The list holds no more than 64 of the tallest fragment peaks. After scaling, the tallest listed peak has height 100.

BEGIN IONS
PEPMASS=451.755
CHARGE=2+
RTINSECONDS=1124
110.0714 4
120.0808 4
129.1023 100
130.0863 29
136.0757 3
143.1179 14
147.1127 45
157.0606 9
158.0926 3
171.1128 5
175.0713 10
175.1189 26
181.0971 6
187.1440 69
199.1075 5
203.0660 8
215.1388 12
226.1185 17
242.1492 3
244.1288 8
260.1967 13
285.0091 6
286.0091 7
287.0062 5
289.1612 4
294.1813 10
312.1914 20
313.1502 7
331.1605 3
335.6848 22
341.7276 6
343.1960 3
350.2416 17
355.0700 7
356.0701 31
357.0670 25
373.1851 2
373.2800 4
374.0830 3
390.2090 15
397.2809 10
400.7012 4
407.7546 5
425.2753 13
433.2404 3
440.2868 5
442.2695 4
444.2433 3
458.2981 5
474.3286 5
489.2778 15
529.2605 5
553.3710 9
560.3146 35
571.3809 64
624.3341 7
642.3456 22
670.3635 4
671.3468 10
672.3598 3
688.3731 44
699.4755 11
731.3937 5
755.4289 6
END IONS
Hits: {"TLQAVTNR": 0.99}
Mods: none
Formula: C37H67N13O13
Theoretical neutral mass: 901.4981 Da
Share of listed intensity explained: 30%
Cleavages seen: 6 of 7
Residues whose order the peaks leave open: T1-L2
Ion assignments: 175.1189 = y1+, 289.1612 = y2+, 390.2090 = y3+, 489.2778 = y4+, 560.3146 = y5+, 688.3731 = y6+, 215.1388 = b2+, 343.1960 = b3+, 158.0926 = y1-NH3+, 373.1851 = y3-NH3+, 670.3635 = y6-H2O+, 671.3468 = y6-NH3+, 335.6848 = y6-H2O++, 187.1440 = a2+

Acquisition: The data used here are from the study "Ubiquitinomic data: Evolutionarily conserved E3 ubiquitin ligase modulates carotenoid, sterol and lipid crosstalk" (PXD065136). Material from Phaffia rhodozyma was analysed. Conditions of this sample: strain: CBS 6938; material: cells; time: 12 h culture; extract: K-ε-GG ubiquitin remnant peptide enrichment. Peptides were generated by digestion with trypsin. Tandem mass spectra were obtained on Q Exactive HF-X by means of HCD fragmentation.